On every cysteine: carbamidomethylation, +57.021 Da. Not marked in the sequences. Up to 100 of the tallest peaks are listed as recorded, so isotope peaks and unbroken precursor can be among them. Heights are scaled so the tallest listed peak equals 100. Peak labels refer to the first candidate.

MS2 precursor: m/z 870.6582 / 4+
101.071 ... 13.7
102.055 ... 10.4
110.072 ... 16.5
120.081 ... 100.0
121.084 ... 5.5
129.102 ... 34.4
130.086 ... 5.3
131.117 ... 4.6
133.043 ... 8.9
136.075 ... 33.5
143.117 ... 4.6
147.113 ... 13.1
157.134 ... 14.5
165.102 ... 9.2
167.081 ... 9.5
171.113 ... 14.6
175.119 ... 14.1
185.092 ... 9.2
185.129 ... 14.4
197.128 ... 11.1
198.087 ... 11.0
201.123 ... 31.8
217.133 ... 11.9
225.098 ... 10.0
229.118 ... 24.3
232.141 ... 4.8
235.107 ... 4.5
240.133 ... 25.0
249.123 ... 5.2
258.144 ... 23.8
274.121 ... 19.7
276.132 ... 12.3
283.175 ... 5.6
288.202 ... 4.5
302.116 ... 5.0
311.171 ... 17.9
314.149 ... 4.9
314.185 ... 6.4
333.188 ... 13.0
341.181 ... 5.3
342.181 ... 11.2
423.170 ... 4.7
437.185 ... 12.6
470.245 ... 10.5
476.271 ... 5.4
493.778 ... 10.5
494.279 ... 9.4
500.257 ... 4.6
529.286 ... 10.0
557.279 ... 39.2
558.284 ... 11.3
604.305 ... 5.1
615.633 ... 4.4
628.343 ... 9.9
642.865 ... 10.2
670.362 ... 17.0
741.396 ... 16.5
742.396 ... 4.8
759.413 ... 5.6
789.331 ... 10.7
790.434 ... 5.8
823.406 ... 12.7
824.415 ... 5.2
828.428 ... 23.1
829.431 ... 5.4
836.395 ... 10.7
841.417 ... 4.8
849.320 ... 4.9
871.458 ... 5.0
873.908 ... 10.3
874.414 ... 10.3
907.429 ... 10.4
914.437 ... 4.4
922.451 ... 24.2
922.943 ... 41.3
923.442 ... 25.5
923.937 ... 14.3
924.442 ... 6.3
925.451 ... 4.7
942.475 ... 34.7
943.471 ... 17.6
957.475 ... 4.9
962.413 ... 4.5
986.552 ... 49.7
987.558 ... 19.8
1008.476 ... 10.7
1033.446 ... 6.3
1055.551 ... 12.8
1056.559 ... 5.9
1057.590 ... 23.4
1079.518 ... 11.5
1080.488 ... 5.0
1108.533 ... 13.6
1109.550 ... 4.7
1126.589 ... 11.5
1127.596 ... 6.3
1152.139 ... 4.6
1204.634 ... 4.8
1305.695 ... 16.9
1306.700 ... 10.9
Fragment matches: 175.12 [y1], 232.14 [y2], 333.19 [y3], 470.25 [y4], 557.28 [y5], 670.36 [y6], 741.40 [y7], 828.43 [y8], 942.48 [y9], 1055.55 [y10], 1126.59 [y11], 873.91 [y16++], 922.45 [y17++], 171.11 [b2], 258.14 [b3], 604.31 [b6], 1109.55 [y11-NH3], 240.13 [b3-H2O], 311.17 [b4-H2O], 907.43 [b17-NH3++], 143.12 [a2], 342.18 [PPF internal], 423.17 [FQM(+15.99) internal], 101.07 [Q immonium], 102.06 [E immonium], 110.07 [H immonium], 120.08 [F immonium], 133.04 [C(cam) immonium], 121.08 [F immonium isotope], 558.28 [y5 isotope], 742.40 [y7 isotope], 829.43 [y8 isotope], 874.41 [y16++ isotope], 943.47 [y9 isotope], 1056.56 [y10 isotope], 1127.60 [y11 isotope]
Peptide candidates:
- LGSAFQAISHSFQM(+15.99)DPPFCSEALNSAISHTGR [firm, 99%]
Formula: C150H227N43O49S2
Bonds covered: 16 of 31
Protein: Sorting nexin-33 (SNX33, Q8WV41)
Position in protein: 417-448
Measured neutral mass: 3478.604 Da
Residues whose order the peaks leave open: L1-G2, A4-Q6, A7-D15, P17-E21

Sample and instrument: The sample was sourced from Homo sapiens. Sample details: material: primary fibroblasts; treatment: untreated control; extract: nuclear protein fraction; method: LC-MS/MS Q Exactive, data-dependent, label-free. enzyme=trypsin. Fragmentation type: HCD.